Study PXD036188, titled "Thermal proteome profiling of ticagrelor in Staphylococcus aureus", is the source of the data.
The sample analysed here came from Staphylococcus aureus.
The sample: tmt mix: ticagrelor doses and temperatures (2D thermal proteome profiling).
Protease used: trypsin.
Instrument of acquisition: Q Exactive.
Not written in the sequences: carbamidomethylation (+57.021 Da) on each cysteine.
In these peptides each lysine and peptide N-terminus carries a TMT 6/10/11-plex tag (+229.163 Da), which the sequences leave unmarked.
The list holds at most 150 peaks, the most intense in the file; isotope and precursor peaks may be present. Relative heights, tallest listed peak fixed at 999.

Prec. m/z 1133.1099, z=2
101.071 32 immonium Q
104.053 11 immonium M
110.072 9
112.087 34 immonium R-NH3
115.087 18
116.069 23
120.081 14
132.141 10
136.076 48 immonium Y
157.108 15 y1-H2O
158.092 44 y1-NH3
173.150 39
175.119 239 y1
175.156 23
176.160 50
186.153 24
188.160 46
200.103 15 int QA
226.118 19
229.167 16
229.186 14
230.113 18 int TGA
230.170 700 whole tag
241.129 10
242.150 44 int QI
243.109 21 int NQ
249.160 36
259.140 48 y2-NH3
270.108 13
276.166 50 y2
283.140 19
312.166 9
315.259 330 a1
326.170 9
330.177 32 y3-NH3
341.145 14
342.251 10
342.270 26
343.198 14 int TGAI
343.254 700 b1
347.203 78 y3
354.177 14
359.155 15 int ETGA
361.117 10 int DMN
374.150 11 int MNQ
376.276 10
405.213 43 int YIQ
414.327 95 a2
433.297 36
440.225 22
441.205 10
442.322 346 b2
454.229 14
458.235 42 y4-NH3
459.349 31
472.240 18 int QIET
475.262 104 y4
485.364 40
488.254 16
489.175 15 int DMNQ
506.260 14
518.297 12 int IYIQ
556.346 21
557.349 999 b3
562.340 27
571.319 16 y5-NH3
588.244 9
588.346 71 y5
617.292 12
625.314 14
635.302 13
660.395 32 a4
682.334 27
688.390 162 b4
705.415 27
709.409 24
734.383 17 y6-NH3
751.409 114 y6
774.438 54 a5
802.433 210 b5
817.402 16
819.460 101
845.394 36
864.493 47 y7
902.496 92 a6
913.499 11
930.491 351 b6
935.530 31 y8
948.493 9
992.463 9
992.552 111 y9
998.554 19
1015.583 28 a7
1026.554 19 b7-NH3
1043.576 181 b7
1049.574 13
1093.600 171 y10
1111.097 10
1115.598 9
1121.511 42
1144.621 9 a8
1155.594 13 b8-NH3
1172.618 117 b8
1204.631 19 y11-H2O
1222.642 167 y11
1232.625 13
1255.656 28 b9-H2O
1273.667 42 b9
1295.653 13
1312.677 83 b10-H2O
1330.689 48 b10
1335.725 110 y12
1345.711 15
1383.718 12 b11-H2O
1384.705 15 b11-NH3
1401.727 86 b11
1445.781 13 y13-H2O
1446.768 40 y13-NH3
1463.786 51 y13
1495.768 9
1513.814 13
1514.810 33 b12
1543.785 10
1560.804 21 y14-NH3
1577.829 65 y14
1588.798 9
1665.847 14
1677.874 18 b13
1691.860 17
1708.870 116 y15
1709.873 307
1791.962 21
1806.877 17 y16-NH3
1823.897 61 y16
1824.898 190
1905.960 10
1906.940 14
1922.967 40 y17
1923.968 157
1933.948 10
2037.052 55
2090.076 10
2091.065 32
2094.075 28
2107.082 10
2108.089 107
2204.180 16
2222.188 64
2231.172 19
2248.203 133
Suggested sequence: LVDMNQIETGAIYIQATR
Confidence in the match: very strong
Modifications: only the fixed ones
Calculated monoisotopic mass: 2264.2038 Da
Cleavages seen: 17 of 17
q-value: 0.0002
Source protein: D-alanine aminotransferase (dat, P63511)
Protein positions: 77-94
Order not shown by the fragments: none